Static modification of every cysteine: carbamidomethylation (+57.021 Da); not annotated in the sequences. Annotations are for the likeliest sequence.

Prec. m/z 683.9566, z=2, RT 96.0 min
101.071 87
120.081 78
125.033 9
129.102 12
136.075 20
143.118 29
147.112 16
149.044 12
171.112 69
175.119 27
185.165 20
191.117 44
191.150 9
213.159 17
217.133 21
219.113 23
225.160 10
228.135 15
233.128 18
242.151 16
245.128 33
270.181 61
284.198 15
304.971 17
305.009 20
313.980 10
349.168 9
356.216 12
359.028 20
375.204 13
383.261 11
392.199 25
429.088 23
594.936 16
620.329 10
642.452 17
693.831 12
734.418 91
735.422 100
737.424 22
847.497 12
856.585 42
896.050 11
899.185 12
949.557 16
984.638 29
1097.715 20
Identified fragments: 147.112 [y1], 642.452 [y6], 856.585 [y8], 984.638 [y9], 1097.715 [y10], 171.112 [b2], 270.181 [b3], 383.261 [b4], 129.102 [y1-18], 143.118 [a2], 284.198 [internal AVL], 101.071 [imm. Q]
Leading candidate: VAVLQTLGLLLVK [secure, 99%]
Modifications: none
Formula: C65H119N15O16
Monoisotopic mass: 1365.8959 Da
Share of listed intensity explained: 33%
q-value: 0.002
Neutral mass: 1365.899 Da

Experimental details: The proteins were cleaved with trypsin. Measured on Q Exactive HF-X (HCD).